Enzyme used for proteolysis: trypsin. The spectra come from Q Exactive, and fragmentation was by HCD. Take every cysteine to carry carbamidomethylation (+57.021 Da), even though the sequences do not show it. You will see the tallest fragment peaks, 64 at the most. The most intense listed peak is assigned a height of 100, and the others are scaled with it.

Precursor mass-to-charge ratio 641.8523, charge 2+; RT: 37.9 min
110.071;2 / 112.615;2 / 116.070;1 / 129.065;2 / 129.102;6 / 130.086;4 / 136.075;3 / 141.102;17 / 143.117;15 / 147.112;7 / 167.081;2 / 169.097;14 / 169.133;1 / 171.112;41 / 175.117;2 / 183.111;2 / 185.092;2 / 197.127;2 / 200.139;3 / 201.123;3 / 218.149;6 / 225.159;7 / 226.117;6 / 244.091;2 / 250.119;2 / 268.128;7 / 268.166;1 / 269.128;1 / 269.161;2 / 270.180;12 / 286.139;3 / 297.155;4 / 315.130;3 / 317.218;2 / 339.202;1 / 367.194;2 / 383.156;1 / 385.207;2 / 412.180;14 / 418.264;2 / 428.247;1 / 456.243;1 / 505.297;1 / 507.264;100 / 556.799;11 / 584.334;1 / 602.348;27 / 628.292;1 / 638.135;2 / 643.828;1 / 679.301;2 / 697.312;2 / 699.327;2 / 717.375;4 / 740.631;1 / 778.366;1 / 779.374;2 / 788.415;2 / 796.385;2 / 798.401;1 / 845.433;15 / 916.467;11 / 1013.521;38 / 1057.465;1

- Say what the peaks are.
  147.112: y1 +K
218.149: y2 +A
317.218: y3 +V
418.264: y4 +T
505.297: y5 +S
602.348: y6 +P
717.375: y7 +D
788.415: y8 +A
845.433: y9 +G
916.467: y10 +A
1013.521: y11 +P
507.264: y11^2+
556.799: y12^2+ +V
171.112: b2 +VA
270.180: b3 +V
129.102: y1-H2O
130.086: y1-NH3
200.139: y2-H2O
201.123: y2-NH3
584.334: y6-H2O
143.117: a2
129.065: internal-AG
141.102: internal-PA-CO
167.081: internal-PS-H2O
169.097: internal-PA
169.133: internal-VP-CO
185.092: internal-PS
197.127: internal-VP
226.117: internal-PAG
244.091: internal-GAD
268.128: internal-PST-H2O
268.166: internal-AVP
286.139: internal-PST
297.155: internal-PAGA
315.130: internal-AGAD
339.202: internal-AVPA
385.207: internal-PSTV
412.180: internal-PAGAD
456.243: internal-PSTVA

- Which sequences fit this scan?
  VAVPAGADPSTVAK
Estimated confidence: 99%
Other possibilities: nothing close

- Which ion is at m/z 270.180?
  m/z 270.180 corresponds to b3, i.e. the first 3 residues (VAV), charge 1+.

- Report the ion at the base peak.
  At m/z 507.264 the ion is y11^2+, which denotes the last 11 residues (PAGADPSTVAK), charge 2+.